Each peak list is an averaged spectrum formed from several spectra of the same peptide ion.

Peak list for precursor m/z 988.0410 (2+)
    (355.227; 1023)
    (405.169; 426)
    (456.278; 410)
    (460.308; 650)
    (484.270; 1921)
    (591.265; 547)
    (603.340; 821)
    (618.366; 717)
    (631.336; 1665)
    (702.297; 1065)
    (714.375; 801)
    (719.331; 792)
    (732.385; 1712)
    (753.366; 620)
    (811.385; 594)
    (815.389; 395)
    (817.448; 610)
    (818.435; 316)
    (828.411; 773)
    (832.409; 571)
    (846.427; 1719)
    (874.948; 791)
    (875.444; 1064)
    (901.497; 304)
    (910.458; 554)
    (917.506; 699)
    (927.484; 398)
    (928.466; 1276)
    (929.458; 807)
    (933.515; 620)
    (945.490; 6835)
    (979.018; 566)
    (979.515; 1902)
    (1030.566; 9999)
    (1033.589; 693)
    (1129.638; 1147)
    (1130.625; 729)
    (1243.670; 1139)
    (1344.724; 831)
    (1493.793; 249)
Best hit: LLQEFTNVPSIDSASILK (prob. 0.99)
Molecular formula: C89H147N21O29 | Calculated monoisotopic mass: 1974.0674 Da
Explained peaks: 355.23 is b3, 405.17 is internal QEF, 456.28 is a4, 460.31 is y4, 484.27 is b4, 603.34 is a5, 631.34 is b5, 714.38 is b6-H2O, 732.39 is b6, 818.44 is a7, 828.41 is b7-H2O, 846.43 is b7, 874.95 is y16 2+, 875.44 is y16 2+ isotope, 917.51 is a8, 927.48 is b8-H2O, 928.47 is b8-NH3, 929.46 is b8-NH3 isotope, 933.52 is y9, 945.49 is b8, 979.02 is precursor-H2O 2+, 979.52 is precursor-NH3 2+, 1030.57 is y10, 1129.64 is y11, 1130.63 is y11 isotope, 1243.67 is y12, 1344.72 is y13

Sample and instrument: The biological source of the sample is Zea mays. Fragment ions were generated by CID.